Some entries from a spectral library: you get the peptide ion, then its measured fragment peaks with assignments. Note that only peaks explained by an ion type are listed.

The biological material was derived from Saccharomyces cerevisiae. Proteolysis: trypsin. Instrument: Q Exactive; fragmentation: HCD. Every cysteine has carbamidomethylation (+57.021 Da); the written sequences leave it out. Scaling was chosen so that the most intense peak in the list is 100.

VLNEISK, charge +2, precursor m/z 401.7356
60.045 15 imm(S)
72.081 100 imm(V)
84.044 4 imm(E-H2O)
84.081 11 imm(K-NH3)
86.097 70 imm(L/I)
87.055 5 imm(N)
102.055 6 imm(E)
129.102 20 y1-H2O
130.086 7 y1-NH3
147.112 13 y1
185.164 58 a2
201.122 5 internal IS
213.160 13 b2
216.098 3 internal NE-CO
228.134 5 internal LN
234.144 14 y2
244.092 14 internal NE
347.228 6 y3
357.177 11 internal LNE
590.318 15 y5
703.399 7 y6
Reliability: highly likely

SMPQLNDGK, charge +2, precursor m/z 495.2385
70.066 85 imm(P)
84.044 8 imm(Q-NH3)
84.081 24 imm(K-NH3)
86.097 38 imm(L/I)
87.055 16 imm(N)
129.102 27 y1-H2O
130.085 8 y1-NH3
147.113 16 y1
191.084 86 a2
198.122 12 internal PQ-CO
204.135 56 y2
219.079 16 b2
226.118 52 internal PQ
339.203 11 internal PQL
377.692 18 y7-NH3²⁺
386.203 100 y7²⁺
433.202 20 y4
546.283 43 y5
568.267 25 internal PQLND
657.327 12 y6-NH3
674.340 17 y6
771.388 46 y7
Reliability: almost certain

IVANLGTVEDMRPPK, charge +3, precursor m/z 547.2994
129.102 22 y1-H2O
147.112 21 y1
185.164 100 a2
213.160 33 b2
341.217 28 y3
565.285 24 y10²⁺
628.357 53 y5
714.370 22 y13²⁺
714.871 23 y13²⁺ 13C
743.385 32 y6
872.427 56 y7
971.486 27 y8
1072.542 18 y9
1129.565 44 y10
Reliability: almost certain